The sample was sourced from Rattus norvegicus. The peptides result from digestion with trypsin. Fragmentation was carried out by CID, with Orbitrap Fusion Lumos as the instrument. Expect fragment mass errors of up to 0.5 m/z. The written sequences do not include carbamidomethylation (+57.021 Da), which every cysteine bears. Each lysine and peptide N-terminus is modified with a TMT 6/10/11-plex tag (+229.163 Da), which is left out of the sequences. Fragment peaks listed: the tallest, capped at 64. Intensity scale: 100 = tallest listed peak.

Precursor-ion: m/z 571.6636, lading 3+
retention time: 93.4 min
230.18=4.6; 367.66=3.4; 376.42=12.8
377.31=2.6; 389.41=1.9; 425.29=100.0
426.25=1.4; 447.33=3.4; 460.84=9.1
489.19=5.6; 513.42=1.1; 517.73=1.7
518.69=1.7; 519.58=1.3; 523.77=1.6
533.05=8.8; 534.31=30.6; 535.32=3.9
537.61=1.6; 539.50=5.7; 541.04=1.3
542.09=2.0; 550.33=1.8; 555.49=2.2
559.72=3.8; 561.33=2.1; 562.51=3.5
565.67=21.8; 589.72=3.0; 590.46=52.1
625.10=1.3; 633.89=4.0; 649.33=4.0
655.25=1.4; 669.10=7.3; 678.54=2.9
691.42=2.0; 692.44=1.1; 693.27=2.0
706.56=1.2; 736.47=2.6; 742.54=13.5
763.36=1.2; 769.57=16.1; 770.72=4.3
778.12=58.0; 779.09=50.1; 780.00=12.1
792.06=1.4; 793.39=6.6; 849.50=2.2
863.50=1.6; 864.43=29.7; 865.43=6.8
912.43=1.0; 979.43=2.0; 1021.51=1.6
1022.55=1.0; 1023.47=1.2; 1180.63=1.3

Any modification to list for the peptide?
Negative.

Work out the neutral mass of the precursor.
1711.969 Da, obtained as 3 × (m/z − 1.00728).

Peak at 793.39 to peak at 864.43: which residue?
The residue mass of alanine (A) is 71.04, which matches the gap of 71.04.

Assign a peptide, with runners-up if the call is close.
FKDAGSDSAK, probability 99%

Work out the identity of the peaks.
ion	m/z
b2^2	367.66
y1	376.42
b3^2	425.29
y2	447.33
b4^2	460.84
b5^2	489.19
b6^2	533.05
y3	534.31
y3 isotope	535.32
prec-H2O^3	565.67
b7^2	590.46
b8^2	633.89
y4	649.33
y5	736.47
y6	793.39
b3	849.50
y7	864.43
y7 isotope	865.43
y8	979.43

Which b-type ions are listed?
b2, b3, b4, b5, b6, b7 and b8.

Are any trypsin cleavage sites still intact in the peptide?
The peptide has 1, after K2.

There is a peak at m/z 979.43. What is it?
m/z 979.43 corresponds to y8, i.e. the last 8 residues (DAGSDSAK), charge 1+.

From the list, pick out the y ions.
y1, y2, y3, y4, y5, y6, y7 and y8.